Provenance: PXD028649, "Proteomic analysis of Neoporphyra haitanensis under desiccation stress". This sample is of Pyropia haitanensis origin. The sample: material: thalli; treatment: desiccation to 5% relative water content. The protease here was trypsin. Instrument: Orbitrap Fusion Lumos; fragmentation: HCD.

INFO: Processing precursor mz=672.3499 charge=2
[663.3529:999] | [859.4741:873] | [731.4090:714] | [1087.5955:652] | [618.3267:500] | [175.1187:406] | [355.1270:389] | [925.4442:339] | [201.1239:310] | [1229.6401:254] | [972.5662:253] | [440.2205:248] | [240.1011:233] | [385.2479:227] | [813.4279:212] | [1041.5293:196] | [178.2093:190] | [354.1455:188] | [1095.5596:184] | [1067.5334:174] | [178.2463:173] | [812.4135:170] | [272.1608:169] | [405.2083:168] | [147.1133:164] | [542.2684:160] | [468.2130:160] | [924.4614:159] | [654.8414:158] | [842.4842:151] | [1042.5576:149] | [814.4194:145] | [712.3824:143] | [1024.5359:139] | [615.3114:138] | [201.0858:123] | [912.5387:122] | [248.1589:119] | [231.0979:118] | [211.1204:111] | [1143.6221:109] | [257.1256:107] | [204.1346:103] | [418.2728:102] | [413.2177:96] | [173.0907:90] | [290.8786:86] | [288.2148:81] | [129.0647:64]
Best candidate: QQDIQLNVTER, 99%
Calculated monoisotopic mass: 1342.6841 Da
Mass error: +0.9 ppm
Bonds covered: 7 of 10
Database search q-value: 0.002
Measured neutral mass: 1342.685 Da
Order taken from the database: N7-V8, T9-E10
Fragment assignments: 175.1187 [y_1], 201.1239 [int VT], 231.0979 [int TE], 240.1011 [b_2-NH3], 257.1256 [b_2], 354.1455 [b_3-H2O], 355.1270 [b_3-NH3], 405.2083 [y_3], 468.2130 [b_4-NH3], 618.3267 [y_5], 663.3529 [precursor-H2O(2+)], 731.4090 [y_6], 859.4741 [y_7], 972.5662 [y_8], 1087.5955 [y_9]